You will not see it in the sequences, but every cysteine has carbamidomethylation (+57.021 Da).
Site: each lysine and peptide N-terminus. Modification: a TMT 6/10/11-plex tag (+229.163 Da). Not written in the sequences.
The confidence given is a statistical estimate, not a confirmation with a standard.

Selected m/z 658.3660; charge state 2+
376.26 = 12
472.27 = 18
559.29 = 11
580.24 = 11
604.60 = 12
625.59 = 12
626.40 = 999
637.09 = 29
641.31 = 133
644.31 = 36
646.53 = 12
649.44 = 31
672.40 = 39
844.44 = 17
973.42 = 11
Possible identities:
1. LESLPPQM[+15.9949]R	0.90
Formula: C54[13C]4H99N14[15N]O17S; Calculated monoisotopic mass: 1314.7169 Da; Error: +0.4 ppm; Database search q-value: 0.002; Source protein: Protein flightless-1 homolog (FLII, Q13045); Protein's organism: Homo sapiens; Neutral mass: 1314.717 Da
Assignments:
376.26 = 12 none
472.27 = 18 b2+
559.29 = 11 b3+
580.24 = 11 none
604.60 = 12 none
625.59 = 12 none
626.40 = 999 none
637.09 = 29 none
641.31 = 133 none
644.31 = 36 y5+
646.53 = 12 none
649.44 = 31 precursor-H2O++
672.40 = 39 b4+
844.44 = 17 none
973.42 = 11 none

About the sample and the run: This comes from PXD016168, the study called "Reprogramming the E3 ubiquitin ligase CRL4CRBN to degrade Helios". The analysed material came from Homo sapiens. Proteolysis was carried out with trypsin. MS instrument: Orbitrap Fusion Lumos | fragmentation: CID. MS2 resolution: low (0.5 m/z tolerance).